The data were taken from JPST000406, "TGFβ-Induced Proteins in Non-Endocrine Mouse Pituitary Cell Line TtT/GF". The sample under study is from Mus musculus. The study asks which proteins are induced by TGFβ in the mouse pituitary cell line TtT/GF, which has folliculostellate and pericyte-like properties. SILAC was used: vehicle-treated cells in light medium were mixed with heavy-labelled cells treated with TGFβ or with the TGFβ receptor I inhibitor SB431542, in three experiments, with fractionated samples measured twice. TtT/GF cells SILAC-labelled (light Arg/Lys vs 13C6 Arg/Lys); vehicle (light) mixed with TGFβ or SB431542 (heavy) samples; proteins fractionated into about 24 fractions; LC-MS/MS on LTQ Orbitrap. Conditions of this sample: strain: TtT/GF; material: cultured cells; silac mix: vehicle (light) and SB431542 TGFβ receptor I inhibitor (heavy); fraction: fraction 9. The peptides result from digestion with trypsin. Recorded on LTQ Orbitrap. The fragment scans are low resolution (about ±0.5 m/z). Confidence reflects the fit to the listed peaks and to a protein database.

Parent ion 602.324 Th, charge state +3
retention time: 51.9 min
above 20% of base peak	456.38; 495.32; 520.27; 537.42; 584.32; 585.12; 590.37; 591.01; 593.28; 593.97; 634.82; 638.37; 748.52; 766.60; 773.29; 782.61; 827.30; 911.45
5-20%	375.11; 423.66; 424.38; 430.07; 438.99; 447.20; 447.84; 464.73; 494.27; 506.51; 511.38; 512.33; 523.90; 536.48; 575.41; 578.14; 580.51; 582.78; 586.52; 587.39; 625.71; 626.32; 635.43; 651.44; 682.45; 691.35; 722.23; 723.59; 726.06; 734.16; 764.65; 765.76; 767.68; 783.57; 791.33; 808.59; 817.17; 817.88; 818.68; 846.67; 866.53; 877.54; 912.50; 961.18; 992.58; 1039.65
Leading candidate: TAIHEVMEQQTISIAK(+6)
Chance of being right: 99%
Could also be: none in contention
Modifications: a heavy SILAC label on K16 | Chemical formula: C71[13C]6H131N21O26S | Calculated monoisotopic mass: 1803.9496 Da | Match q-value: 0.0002 | Precursor neutral mass: 1803.950 Da
Fragment ions:
424.38 y4
537.42 y5
638.37 y6
766.60 y7
578.14 y10 2+
817.17 y14 2+
651.44 b6
911.45 b8
456.38 b8 2+
1039.65 b9
520.27 b9 2+
584.32 b10 2+
634.82 b11 2+
691.35 b12 2+
748.52 y7-H2O
782.61 b14-H2O 2+ or b7
767.68 y7 isotope
912.50 b8 isotope